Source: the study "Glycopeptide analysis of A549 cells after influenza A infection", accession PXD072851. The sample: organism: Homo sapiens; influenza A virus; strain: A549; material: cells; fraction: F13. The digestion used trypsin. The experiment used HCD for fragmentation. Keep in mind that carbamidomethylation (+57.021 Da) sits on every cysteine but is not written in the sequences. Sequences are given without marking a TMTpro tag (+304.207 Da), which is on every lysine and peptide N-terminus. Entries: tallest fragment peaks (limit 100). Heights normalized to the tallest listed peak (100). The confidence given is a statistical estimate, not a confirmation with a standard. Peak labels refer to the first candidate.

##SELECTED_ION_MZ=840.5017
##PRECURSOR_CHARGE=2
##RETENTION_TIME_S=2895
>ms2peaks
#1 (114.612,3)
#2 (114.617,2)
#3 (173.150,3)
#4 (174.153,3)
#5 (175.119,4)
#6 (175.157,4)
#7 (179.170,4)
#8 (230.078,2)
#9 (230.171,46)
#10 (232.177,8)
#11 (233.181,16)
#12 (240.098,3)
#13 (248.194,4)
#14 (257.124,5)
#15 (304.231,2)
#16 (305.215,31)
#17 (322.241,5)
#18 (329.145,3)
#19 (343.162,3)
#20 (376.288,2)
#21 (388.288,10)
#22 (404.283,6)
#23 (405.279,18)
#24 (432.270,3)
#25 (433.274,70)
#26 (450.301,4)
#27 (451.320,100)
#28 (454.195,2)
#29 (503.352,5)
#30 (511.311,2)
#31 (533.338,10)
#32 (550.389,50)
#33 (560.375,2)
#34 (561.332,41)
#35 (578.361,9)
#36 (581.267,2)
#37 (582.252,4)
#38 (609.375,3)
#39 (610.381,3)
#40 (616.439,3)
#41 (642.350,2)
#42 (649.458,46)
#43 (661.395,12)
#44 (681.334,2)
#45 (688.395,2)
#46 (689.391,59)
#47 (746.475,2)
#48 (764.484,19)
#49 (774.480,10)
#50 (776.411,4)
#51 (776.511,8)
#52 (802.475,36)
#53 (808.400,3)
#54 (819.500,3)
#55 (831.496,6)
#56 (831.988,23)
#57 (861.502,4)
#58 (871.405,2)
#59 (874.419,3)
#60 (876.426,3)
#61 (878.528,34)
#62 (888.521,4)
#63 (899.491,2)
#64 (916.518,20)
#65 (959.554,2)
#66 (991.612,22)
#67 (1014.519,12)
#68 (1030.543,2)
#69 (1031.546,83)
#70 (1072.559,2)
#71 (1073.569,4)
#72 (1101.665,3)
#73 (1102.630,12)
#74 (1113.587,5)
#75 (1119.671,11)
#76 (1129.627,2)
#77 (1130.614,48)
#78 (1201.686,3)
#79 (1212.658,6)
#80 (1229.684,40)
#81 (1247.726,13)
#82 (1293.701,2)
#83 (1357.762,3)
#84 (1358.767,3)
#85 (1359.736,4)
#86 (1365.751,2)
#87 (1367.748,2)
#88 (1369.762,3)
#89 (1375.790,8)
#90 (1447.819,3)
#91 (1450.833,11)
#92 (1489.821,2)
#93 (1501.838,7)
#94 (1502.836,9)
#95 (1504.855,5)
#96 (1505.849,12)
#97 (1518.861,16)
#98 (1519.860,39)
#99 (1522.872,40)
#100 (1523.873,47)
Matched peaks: y1 451.320 | y2 550.389 | y3 649.458 | y4 764.484 | y5 878.528 | y6 991.612 | y7 1119.671 | y8 1247.726 | b1 433.274 | b2 561.332 | b3 689.391 | b4 802.475 | b5 916.518 | b6 1031.546 | b7 1130.614 | b8 1229.684 | y4-H2O 746.475 | y5-NH3 861.502 | y7-H2O 1101.665 | b5-NH3 899.491 | b6-NH3 1014.519 | b7-NH3 1113.587 | b8-NH3 1212.658 | a1 405.279 | a2 533.338 | a3 661.395 | a4 774.480 | a5 888.521 | a8 1201.686 | parent-H2O^2+ 831.496 | parent-NH3^2+ 831.988 | internal ND 230.078 | internal QQ 257.124 | internal NDV 329.145 | internal LND 343.162 | whole tag 305.215
Best hit: QQQLNDVVK, 0.99
Mods: only the fixed ones
Precursor error: +1.5 ppm
Measured neutral mass: 1678.989 Da
Order taken from the database: none